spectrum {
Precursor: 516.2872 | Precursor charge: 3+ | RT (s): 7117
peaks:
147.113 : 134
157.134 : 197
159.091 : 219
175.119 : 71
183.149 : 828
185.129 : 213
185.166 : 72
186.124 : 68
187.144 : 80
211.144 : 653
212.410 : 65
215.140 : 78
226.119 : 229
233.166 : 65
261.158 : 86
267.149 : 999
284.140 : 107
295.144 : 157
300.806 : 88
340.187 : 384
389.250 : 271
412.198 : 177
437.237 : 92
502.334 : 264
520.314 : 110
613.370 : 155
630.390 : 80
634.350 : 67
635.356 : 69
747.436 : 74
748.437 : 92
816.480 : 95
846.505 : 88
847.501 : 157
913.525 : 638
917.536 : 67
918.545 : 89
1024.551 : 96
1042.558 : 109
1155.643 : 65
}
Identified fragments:
147.113,y1
389.250,y3
502.334,y4
630.390,y5
816.480,y6
913.525,y7
1042.558,y8
1155.643,y9
295.144,b2
613.370,y5-NH3
1024.551,y8-H2O
267.149,a2
183.149,internal PL-CO
211.144,internal PL
284.140,internal PW
340.187,internal PLE
412.198,internal PWQ
437.237,internal PLEP
159.091,imm. W
Proposed peptide: FFPLEPWQIGK[+57.0215]K 70%
Observed mass: 1545.840 Da

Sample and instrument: The specimen is from Rattus norvegicus. Sample details: strain: Sprague-Dawley; material: liver; treatment: disulfiram; dose: 100 mg/kg body weight; medium: standard diet; time: 12 weeks. Digestion enzyme: trypsin. Acquisition: HCD on Q Exactive.